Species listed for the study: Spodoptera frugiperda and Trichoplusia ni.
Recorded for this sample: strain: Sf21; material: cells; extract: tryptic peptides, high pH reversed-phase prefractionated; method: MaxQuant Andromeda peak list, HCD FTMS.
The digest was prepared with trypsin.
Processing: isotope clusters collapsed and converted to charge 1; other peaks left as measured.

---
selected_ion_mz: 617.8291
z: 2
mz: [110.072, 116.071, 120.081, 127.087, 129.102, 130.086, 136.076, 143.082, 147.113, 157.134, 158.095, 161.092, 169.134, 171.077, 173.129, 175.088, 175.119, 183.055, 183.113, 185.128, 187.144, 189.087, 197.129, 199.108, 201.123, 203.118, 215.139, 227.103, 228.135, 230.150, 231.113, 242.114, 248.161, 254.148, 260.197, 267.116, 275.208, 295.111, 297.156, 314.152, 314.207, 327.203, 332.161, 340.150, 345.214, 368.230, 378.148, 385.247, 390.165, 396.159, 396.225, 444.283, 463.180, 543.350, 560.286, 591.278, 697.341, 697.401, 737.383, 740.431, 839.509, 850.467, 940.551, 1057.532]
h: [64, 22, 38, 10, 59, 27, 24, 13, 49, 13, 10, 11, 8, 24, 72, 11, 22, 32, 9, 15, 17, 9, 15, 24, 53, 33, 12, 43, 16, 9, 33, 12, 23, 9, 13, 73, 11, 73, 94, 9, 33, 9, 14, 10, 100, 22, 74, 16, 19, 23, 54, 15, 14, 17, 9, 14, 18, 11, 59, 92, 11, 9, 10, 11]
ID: M[Oxidation]FTVPAQVPTK
Posterior probability: 0.99
PTMs: oxidation on M1
Elemental formula: C56H91N13O16S
Intensity explained: 50%
Bonds covered: 7 of 10
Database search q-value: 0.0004
Residues whose order the peaks leave open: M1-F2, P5-Q7
Peaks accounted for: y1 +K at 147.113, y2 +T at 248.161, y3 +P at 345.214, y4 +V at 444.283, y7 +PAQ at 740.431, y8 +V at 839.509, y9 +T at 940.551, b2 +M[Oxidation]F at 295.111, b3 +T at 396.159, y1-H2O at 129.102, y1-NH3 at 130.086, y2-H2O at 230.150, y3-H2O at 327.203, b2-CH4SO at 231.113, b3-CH4SO at 332.161, b3-H2O at 378.148, a2 at 267.116, PAQ internal at 297.156, VPAQ internal at 396.225, immonium F at 120.081